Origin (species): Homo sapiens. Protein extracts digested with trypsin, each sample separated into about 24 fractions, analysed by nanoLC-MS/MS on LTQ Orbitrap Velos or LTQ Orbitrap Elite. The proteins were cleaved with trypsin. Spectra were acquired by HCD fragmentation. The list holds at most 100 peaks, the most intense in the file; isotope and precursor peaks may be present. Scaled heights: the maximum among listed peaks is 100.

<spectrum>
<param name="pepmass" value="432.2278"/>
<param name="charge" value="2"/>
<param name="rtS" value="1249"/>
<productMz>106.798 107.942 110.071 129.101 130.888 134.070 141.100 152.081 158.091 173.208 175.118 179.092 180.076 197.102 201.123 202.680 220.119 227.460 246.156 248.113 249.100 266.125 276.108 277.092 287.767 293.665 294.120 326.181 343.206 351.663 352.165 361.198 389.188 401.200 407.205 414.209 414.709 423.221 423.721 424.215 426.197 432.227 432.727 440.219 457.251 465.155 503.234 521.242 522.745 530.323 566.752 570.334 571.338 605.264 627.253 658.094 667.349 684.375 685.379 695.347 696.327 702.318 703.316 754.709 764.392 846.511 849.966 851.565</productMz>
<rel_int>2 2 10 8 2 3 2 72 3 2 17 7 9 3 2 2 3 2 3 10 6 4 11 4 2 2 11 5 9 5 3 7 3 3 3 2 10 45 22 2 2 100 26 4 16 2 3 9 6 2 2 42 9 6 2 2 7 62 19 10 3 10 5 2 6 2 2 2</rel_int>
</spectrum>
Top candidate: [Acetyl]-HNLNPAR
Estimated confidence: high
Mods: acetylation on the N-terminus
Elemental formula: C36H58N14O11
Calculated mass: 862.4409 Da
Precursor mass error: +0.1 ppm
Share of listed intensity explained: 77%
Bond coverage: 6 of 6
Observed mass: 862.441 Da
Order not shown by the fragments: none
Assigned peaks:
175.118 y1
246.156 y2
343.206 y3
457.251 y4
570.334 y5
684.375 y6
180.076 b1
294.120 b2
407.205 b3
521.242 b4
158.091 y1-NH3
326.181 y3-NH3
440.219 y4-NH3
667.349 y6-NH3
276.108 b2-H2O
277.092 b2-NH3
389.188 b3-H2O
503.234 b4-H2O
152.081 a1
266.125 a2
423.221 parent-H2O 2+
432.227 parent 2+
110.071 immonium H
423.721 parent-H2O 2+ isotope
432.727 parent 2+ isotope
571.338 y5 isotope
685.379 y6 isotope